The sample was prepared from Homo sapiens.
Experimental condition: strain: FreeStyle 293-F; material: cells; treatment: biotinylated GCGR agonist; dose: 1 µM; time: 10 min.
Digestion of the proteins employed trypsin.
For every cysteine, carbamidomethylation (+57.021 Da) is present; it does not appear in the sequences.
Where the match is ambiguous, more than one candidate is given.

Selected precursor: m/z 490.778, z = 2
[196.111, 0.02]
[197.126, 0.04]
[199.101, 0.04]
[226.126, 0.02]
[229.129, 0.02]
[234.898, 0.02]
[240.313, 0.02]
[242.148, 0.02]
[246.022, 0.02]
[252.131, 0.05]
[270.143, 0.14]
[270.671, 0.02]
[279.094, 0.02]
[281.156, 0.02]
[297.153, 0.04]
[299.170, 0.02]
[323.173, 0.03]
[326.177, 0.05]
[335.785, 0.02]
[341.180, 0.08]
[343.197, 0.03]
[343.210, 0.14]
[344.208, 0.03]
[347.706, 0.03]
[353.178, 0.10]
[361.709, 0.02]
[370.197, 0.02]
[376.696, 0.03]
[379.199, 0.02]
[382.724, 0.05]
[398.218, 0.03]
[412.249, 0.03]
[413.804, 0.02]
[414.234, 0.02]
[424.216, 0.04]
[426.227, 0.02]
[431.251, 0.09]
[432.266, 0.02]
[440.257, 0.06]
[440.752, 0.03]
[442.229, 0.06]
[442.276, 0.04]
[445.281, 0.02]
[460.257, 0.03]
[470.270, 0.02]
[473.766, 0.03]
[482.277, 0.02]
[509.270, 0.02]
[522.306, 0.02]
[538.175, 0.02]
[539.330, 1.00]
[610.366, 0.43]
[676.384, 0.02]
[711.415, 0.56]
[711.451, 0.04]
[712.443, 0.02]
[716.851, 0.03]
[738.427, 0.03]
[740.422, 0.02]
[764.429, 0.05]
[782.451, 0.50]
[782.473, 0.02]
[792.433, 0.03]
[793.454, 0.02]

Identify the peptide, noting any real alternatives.
TPATAPVPAR (confidence 0.99)

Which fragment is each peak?
m/z 343.210: y3
m/z 442.276: y4
m/z 539.330: y5
m/z 610.366: y6
m/z 711.415: y7
m/z 782.451: y8
m/z 440.257: y9²⁺
m/z 270.143: b3
m/z 442.229: b5
m/z 229.129: y2-NH3
m/z 522.306: y5-NH3
m/z 382.724: y8-H2O²⁺
m/z 431.251: y9-H2O²⁺
m/z 252.131: b3-H2O
m/z 353.178: b4-H2O
m/z 424.216: b5-H2O
m/z 242.148: a3
m/z 414.234: a5
m/z 197.126: PV internal
m/z 341.180: PATA internal

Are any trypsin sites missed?
Missed sites: 0.

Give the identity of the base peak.
m/z 539.330: y5, the last 5 residues (PVPAR), charge 1+.

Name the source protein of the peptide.
DNA repair protein XRCC1 (XRCC1, P18887), residues 281 to 290.